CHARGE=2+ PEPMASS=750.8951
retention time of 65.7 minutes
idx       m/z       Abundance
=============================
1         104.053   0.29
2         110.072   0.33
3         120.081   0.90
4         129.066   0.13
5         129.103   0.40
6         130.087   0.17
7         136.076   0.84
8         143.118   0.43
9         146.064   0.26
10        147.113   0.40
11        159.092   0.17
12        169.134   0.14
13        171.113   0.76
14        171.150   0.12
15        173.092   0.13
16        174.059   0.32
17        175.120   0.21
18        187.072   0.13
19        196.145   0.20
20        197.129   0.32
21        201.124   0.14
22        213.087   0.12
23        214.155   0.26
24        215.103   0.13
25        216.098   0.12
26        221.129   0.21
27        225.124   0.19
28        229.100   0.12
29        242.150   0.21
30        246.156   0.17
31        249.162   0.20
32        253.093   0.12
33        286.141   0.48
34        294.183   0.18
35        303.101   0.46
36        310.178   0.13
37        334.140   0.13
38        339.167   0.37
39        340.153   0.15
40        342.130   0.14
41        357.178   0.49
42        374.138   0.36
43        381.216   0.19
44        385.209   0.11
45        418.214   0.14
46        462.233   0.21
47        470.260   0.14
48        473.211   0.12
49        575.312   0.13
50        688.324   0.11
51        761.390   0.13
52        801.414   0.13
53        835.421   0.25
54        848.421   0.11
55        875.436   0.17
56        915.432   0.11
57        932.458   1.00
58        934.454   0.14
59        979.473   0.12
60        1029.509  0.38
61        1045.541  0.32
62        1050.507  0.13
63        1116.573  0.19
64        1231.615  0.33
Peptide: VAVDALGNWLSEAR
Probability: 0.99
Formula: C66H105N19O21
Monoisotopic mass: 1499.7732 Da
Intensity explained: 35%
Backbone bonds with an ion: 11 of 13
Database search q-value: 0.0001
Order not fixed by the main ion series: V1-A2, S11-E12
Peak annotations: y(8) (932.458), b(2) (171.113), int. AVDA (357.178), int. AVD (286.141), a(2) (143.118), y(11) (1231.615), y(9) (1045.541), y(1) (175.120), y(4) (462.233), int. ALG (242.150), y(10) (1116.573), immonium W (159.092), y(2) (246.156), y(7) (875.436), y(6) (761.390), y(5) (575.312), b(4) (385.209), y(8)-NH3 (915.432)

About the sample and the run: Peptides were generated by digestion with trypsin. The data were collected using HCD fragmentation.